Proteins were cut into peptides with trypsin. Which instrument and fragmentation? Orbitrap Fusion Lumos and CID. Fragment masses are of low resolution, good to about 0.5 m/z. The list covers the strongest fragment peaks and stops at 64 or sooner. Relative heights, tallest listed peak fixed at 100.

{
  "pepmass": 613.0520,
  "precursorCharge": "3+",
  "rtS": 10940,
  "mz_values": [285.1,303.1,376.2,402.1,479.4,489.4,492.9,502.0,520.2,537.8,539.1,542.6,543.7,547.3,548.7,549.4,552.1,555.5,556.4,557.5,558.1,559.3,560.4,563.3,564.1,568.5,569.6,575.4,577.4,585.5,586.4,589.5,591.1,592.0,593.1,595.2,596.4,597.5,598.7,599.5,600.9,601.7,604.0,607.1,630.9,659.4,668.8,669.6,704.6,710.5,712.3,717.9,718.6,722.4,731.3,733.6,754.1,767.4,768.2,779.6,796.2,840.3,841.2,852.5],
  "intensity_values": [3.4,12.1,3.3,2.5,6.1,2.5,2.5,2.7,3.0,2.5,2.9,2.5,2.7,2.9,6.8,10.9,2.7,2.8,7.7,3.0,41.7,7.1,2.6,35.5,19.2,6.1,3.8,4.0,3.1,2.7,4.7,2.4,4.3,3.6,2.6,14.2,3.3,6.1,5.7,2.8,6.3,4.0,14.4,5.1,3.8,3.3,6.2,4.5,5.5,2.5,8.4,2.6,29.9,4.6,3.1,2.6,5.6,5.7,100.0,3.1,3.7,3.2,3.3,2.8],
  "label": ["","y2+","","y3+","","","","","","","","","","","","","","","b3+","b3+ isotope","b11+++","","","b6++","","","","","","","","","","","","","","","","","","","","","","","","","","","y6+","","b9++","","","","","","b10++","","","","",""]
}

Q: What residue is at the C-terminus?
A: Phenylalanine, F.

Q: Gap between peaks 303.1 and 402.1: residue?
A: Here the gap is 99.0, a match for valine (V) with its residue mass of 99.1.

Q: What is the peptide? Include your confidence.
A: {"[TMT6plex]-VLNIVK[TMT6plex]PNVVHF": "very strong"}

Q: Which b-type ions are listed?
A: b3, b6, b9, b10 and b11.

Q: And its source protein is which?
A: Phosphatidate cytidylyltransferase, mitochondrial (Tamm41, D3ZKT0), residues 201 to 212.